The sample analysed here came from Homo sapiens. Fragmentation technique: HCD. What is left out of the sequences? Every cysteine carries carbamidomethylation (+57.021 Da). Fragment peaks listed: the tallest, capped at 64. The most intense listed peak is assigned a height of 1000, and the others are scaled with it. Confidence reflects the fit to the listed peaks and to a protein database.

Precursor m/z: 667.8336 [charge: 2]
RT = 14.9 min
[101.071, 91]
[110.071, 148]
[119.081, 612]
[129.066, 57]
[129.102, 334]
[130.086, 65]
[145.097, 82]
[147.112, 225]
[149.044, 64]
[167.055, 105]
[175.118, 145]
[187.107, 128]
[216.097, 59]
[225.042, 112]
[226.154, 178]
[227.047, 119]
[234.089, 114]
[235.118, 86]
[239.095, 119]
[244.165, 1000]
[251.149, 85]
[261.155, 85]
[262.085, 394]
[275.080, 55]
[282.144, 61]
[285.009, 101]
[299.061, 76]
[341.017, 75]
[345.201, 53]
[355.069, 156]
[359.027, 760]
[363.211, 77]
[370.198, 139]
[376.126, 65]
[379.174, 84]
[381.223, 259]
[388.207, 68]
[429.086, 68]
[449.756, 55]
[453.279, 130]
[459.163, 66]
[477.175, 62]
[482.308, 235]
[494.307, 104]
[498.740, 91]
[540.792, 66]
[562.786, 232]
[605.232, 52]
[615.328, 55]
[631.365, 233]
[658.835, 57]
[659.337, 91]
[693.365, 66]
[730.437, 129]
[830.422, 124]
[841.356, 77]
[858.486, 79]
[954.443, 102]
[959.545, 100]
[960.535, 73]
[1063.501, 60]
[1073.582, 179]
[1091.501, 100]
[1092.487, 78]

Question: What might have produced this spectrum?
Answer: TCNTQVHLHPK - near certain, 99%

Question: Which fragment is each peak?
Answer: y1 = 147.112; y2 = 244.165; y3 = 381.223; y4 = 494.307; y5 = 631.365; y6 = 730.437; y7 = 858.486; y8 = 959.545; y9 = 1073.582; b2 = 262.085; b3 = 376.126; b4 = 477.175; b5 = 605.232; b7 = 841.356; b8 = 954.443; b9 = 1091.501; y1-H2O = 129.102; y1-NH3 = 130.086; y2-H2O = 226.154; y3-H2O = 363.211; b4-H2O = 459.163; a2 = 234.089; a9 = 1063.501; int(HLH) = 388.207; imm(Q) = 101.071; imm(H) = 110.071

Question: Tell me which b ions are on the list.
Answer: b2, b3, b4, b5, b7, b8 and b9.

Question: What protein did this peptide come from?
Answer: Ubiquitin carboxyl-terminal hydrolase CYLD (CYLD, Q9NQC7), residues 819 to 829.

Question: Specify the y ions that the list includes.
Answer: y1, y2, y3, y4, y5, y6, y7, y8 and y9.